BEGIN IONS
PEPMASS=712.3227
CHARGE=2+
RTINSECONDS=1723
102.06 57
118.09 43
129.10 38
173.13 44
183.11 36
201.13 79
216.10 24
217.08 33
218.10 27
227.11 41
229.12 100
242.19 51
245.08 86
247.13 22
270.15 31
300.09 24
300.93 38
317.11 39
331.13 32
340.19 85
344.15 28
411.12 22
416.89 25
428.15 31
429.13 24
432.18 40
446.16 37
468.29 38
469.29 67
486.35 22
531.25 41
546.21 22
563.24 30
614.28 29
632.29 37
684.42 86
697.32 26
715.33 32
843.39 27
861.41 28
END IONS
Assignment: VTSQDTTQSNDEV
Certainty: 99%
PTMs: none
Molecular formula: C55H90N16O28
Theoretical neutral mass: 1422.6110 Da
Precursor error: +13.9 ppm
Share of listed intensity explained: 52%
Precursor neutral mass: 1422.631 Da
Order taken from the database: V1-T2, S3-D5, T7-Q8, S9-D11
What each peak is: y1 at 118.09; y2 at 247.13; y5 at 563.24; b2 at 201.13; b5 at 531.25; b6 at 632.29; b8 at 861.41; y2-H2O at 229.12; y3-H2O at 344.15; y5-NH3 at 546.21; b2-H2O at 183.11; b3-H2O at 270.15; b6-H2O at 614.28; b7-H2O at 715.33; b8-H2O at 843.39; a2 at 173.13; int(SND) at 317.11; int(SQD) at 331.13; int(TSQD) at 432.18; int(SNDE) at 446.16; imm E at 102.06

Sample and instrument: The sample: material: bacterial cells; medium: meat simulation medium; time: exponential growth phase. Proteins were subjected to digestion with trypsin. Measured on Q Exactive HF-X (HCD).